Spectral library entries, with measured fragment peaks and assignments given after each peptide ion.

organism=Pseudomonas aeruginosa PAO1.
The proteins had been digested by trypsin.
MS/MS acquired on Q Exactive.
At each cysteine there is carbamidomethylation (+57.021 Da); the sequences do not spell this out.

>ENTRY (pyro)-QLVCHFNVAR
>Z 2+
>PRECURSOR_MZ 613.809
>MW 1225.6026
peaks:
	x: 86.097; RelativeIntensity: 38; annotation: immonium L/I
	x: 92.017; RelativeIntensity: 13
	x: 110.071; RelativeIntensity: 46; annotation: immonium H
	x: 115.087; RelativeIntensity: 11
	x: 120.081; RelativeIntensity: 10; annotation: immonium F
	x: 129.102; RelativeIntensity: 21
	x: 133.043; RelativeIntensity: 29; annotation: immonium C(cam)
	x: 136.075; RelativeIntensity: 9
	x: 143.081; RelativeIntensity: 8
	x: 160.042; RelativeIntensity: 7
	x: 175.119; RelativeIntensity: 30; annotation: y1
	x: 178.053; RelativeIntensity: 43
	x: 194.030; RelativeIntensity: 8
	x: 198.004; RelativeIntensity: 17
	x: 200.139; RelativeIntensity: 14
	x: 201.122; RelativeIntensity: 10
	x: 210.025; RelativeIntensity: 100
	x: 212.040; RelativeIntensity: 16
	x: 228.133; RelativeIntensity: 12
	x: 237.133; RelativeIntensity: 7
	x: 239.971; RelativeIntensity: 37
	x: 246.155; RelativeIntensity: 15; annotation: y2
	x: 257.981; RelativeIntensity: 10
	x: 267.960; RelativeIntensity: 33
	x: 270.101; RelativeIntensity: 4
	x: 292.102; RelativeIntensity: 7
	x: 299.933; RelativeIntensity: 17
	x: 341.218; RelativeIntensity: 17
	x: 345.222; RelativeIntensity: 4; annotation: y3
	x: 355.069; RelativeIntensity: 8
	x: 356.071; RelativeIntensity: 13
	x: 357.068; RelativeIntensity: 18
	x: 358.067; RelativeIntensity: 17
	x: 372.200; RelativeIntensity: 27; annotation: y6^2
	x: 402.929; RelativeIntensity: 49
	x: 404.945; RelativeIntensity: 40
	x: 416.173; RelativeIntensity: 9
	x: 436.906; RelativeIntensity: 10
	x: 443.209; RelativeIntensity: 8
	x: 443.703; RelativeIntensity: 7; annotation: y7-17^2
	x: 452.215; RelativeIntensity: 33; annotation: y7^2
	x: 459.268; RelativeIntensity: 25; annotation: y4
	x: 474.719; RelativeIntensity: 10
	x: 501.750; RelativeIntensity: 9; annotation: y8^2
	x: 593.286; RelativeIntensity: 10; annotation: a5
	x: 605.296; RelativeIntensity: 9; annotation: parent-17^2
	x: 606.336; RelativeIntensity: 57; annotation: y5
	x: 608.018; RelativeIntensity: 7
	x: 621.279; RelativeIntensity: 12; annotation: b5
	x: 641.338; RelativeIntensity: 9
	x: 675.344; RelativeIntensity: 8
	x: 712.304; RelativeIntensity: 22
	x: 743.392; RelativeIntensity: 41; annotation: y6
	x: 747.954; RelativeIntensity: 4
	x: 774.412; RelativeIntensity: 17
	x: 805.465; RelativeIntensity: 9
	x: 811.372; RelativeIntensity: 18
	x: 869.993; RelativeIntensity: 7
	x: 882.387; RelativeIntensity: 9; annotation: b7
	x: 887.501; RelativeIntensity: 14
	x: 903.424; RelativeIntensity: 40; annotation: y7
	x: 917.485; RelativeIntensity: 11
	x: 948.428; RelativeIntensity: 8
	x: 1000.577; RelativeIntensity: 13
Chance of being right: 99%

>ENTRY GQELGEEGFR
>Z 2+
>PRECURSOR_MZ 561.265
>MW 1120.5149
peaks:
	x: 84.045; RelativeIntensity: 10; annotation: immonium E-18
	x: 84.081; RelativeIntensity: 14
	x: 86.097; RelativeIntensity: 63; annotation: immonium L/I
	x: 92.017; RelativeIntensity: 11
	x: 96.859; RelativeIntensity: 6
	x: 102.055; RelativeIntensity: 6; annotation: immonium E
	x: 110.072; RelativeIntensity: 11
	x: 129.066; RelativeIntensity: 13
	x: 129.102; RelativeIntensity: 17
	x: 131.117; RelativeIntensity: 7
	x: 136.076; RelativeIntensity: 71
	x: 141.066; RelativeIntensity: 10
	x: 143.118; RelativeIntensity: 31; annotation: internal LG-28
	x: 147.113; RelativeIntensity: 5
	x: 152.034; RelativeIntensity: 4
	x: 158.092; RelativeIntensity: 5; annotation: a2
	x: 160.043; RelativeIntensity: 5
	x: 169.060; RelativeIntensity: 42; annotation: b2-17
	x: 171.113; RelativeIntensity: 25; annotation: internal LG
	x: 175.119; RelativeIntensity: 26; annotation: y1
	x: 178.053; RelativeIntensity: 5
	x: 186.087; RelativeIntensity: 85; annotation: b2
	x: 187.072; RelativeIntensity: 6; annotation: internal GE
	x: 197.129; RelativeIntensity: 4
	x: 199.181; RelativeIntensity: 5
	x: 207.113; RelativeIntensity: 14
	x: 210.025; RelativeIntensity: 14
	x: 212.041; RelativeIntensity: 5
	x: 215.140; RelativeIntensity: 10
	x: 217.046; RelativeIntensity: 4
	x: 235.108; RelativeIntensity: 5
	x: 241.082; RelativeIntensity: 5
	x: 248.161; RelativeIntensity: 5
	x: 249.160; RelativeIntensity: 14
	x: 272.124; RelativeIntensity: 10
	x: 274.017; RelativeIntensity: 13
	x: 276.014; RelativeIntensity: 10
	x: 276.166; RelativeIntensity: 14
	x: 281.079; RelativeIntensity: 4
	x: 298.102; RelativeIntensity: 26; annotation: b3-17
	x: 300.155; RelativeIntensity: 19; annotation: internal ELG
	x: 315.129; RelativeIntensity: 33; annotation: b3
	x: 379.209; RelativeIntensity: 21; annotation: y3
	x: 383.193; RelativeIntensity: 5
	x: 394.201; RelativeIntensity: 12
	x: 409.233; RelativeIntensity: 21
	x: 411.186; RelativeIntensity: 5; annotation: b4-17
	x: 448.245; RelativeIntensity: 5
	x: 454.264; RelativeIntensity: 13
	x: 508.250; RelativeIntensity: 20; annotation: y4
	x: 517.954; RelativeIntensity: 4
	x: 537.321; RelativeIntensity: 11
	x: 552.283; RelativeIntensity: 5
	x: 637.291; RelativeIntensity: 13; annotation: y5
	x: 694.316; RelativeIntensity: 100; annotation: y6
	x: 721.395; RelativeIntensity: 33
	x: 723.364; RelativeIntensity: 30
	x: 757.402; RelativeIntensity: 5
	x: 787.394; RelativeIntensity: 19
	x: 807.400; RelativeIntensity: 55; annotation: y7
	x: 822.435; RelativeIntensity: 11
	x: 918.433; RelativeIntensity: 5; annotation: y8-18
	x: 936.442; RelativeIntensity: 54; annotation: y8
	x: 951.475; RelativeIntensity: 13
Chance of being right: 99%